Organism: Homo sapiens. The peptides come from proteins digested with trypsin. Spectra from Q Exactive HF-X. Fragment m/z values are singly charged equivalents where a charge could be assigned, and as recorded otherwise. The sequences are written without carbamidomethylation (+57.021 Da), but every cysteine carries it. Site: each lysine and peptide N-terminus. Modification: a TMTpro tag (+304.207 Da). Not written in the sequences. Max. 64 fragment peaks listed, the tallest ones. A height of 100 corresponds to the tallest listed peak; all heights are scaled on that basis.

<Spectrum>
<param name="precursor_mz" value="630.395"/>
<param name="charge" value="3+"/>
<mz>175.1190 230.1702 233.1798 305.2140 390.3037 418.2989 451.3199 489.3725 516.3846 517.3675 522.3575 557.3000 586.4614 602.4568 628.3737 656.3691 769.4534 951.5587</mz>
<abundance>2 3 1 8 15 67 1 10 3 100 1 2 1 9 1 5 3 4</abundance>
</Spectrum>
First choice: HDVIVTIITAAK (prob. 90%)
PTMs: only the fixed ones; Formula: C74[13C]14H151N17[15N]4O23; Matched intensity: 11%; Cleavages seen: 5 of 11; Protein: Sister chromatid cohesion protein PDS5 homolog A (PDS5A, Q29RF7); Location: 378-389; Residues the ladder does not order: H1-D2, V5-A10
Fragment annotation: 451.3199: y1; 522.3575: y2; 557.3000: b2; 656.3691: b3; 769.4534: b4; 951.5587: b6-H2O; 628.3737: a3; 305.2140: intact tag